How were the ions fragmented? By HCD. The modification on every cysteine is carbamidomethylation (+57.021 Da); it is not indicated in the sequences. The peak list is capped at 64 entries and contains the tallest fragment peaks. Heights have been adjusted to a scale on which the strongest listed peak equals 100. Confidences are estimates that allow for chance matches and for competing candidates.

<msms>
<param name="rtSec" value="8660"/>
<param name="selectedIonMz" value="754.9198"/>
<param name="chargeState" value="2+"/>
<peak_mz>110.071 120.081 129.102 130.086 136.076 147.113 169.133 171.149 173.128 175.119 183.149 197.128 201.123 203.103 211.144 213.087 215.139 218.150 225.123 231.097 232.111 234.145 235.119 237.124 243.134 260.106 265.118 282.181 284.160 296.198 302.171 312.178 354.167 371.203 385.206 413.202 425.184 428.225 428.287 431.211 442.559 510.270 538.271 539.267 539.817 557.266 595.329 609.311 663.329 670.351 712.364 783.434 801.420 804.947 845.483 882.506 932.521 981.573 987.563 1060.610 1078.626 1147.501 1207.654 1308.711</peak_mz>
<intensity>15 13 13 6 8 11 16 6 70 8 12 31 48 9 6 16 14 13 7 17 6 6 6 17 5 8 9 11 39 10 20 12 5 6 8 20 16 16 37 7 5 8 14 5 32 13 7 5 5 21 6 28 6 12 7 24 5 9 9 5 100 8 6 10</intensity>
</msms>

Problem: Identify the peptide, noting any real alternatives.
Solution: SLTEPVVILEGHSK 99%

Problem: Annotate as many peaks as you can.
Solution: {"y1": 147.113, "y2": 234.145, "y3": 371.203, "y4": 428.225, "y5": 557.266, "y6": 670.351, "y7": 783.434, "y8": 882.506, "y9": 981.573, "y10": 1078.626, "y10 2+": 539.817, "y11": 1207.654, "y12": 1308.711, "b2": 201.123, "b3": 302.171, "b4": 431.211, "y1-H2O": 129.102, "y1-NH3": 130.086, "y10-H2O": 1060.610, "y11-H2O 2+": 595.329, "b3-H2O": 284.160, "b4-H2O": 413.202, "a2": 173.128, "internal-PV-CO": 169.133, "internal-PV": 197.128, "internal-TE-CO": 203.103, "internal-TE-H2O": 213.087, "internal-LT": 215.139, "internal-LE-H2O": 225.123, "internal-TE": 231.097, "internal-LE": 243.134, "internal-PVV": 296.198, "imm. H": 110.071}

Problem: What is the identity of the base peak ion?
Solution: At m/z 1078.626: y10, corresponding to the last 10 residues (PVVILEGHSK), charge 1+.